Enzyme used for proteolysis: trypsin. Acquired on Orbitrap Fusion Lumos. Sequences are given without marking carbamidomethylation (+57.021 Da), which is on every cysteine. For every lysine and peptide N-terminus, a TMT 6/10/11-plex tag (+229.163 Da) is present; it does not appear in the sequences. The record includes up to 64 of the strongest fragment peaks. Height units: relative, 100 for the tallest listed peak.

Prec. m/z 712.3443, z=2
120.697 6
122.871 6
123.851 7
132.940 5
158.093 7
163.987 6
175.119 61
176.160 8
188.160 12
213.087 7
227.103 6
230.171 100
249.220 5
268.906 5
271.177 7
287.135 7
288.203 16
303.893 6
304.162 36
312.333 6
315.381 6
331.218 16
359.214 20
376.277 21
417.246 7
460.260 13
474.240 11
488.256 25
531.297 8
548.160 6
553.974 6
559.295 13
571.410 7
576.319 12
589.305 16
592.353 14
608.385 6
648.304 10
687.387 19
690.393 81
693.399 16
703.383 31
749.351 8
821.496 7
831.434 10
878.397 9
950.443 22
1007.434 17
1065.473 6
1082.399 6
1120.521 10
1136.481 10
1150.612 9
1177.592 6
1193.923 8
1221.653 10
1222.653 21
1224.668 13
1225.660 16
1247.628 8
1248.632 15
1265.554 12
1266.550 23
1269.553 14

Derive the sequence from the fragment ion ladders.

Given a precursor m/z of 712.3443 and a charge of 2+, the neutral mass equals 1422.674 Da.

y series, C-terminal end first, starting from the mass of water plus a proton (19.018):
y1 175.119: +156.101 = R
y2 288.203: +113.084 = L/I
y3 417.246: +129.043 = E
y? 950.443: +533.197 = an unassigned stretch
y? 1065.473: +115.030 = D
Spacing between the final y ion and MH+: 358.21 = E with the terminal +229.16

b series (read from the N-terminus; start 1.007, a proton):
b1 359.214: +358.207 = E with the terminal +229.16
b2 474.240: +115.026 = D
b4 648.304: +174.064 = maybe S + S
b5 749.351: +101.047 = T
b6 878.397: +129.046 = E
b7 1007.434: +129.037 = E
b8 1136.481: +129.047 = E
Whole peptide (MH+, less water) minus the last b ion: 269.19 = possibly L/I + R (order not shown)

Putting the steps together: ED<gap 174.064>TEEELR. This is not a full sequence. I and L are not distinguished.

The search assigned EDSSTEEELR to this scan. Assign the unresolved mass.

SS accounts for the 174.064 gap (calc. 174.064).
Its calculated mass is 1422.668 Da, and the precursor gives 1422.674.

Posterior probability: 0.99
Ions assigned:
cleaved tag: 230.171
y1: 175.119
y8: 950.443
b1: 359.214
b7: 1007.434
y2: 288.203
a1: 331.218
b2: 474.240
b4: 648.304
b8: 1136.481
b6: 878.397
b5: 749.351
y2-NH3: 271.177
y1-NH3: 158.093
y3: 417.246
y9: 1065.473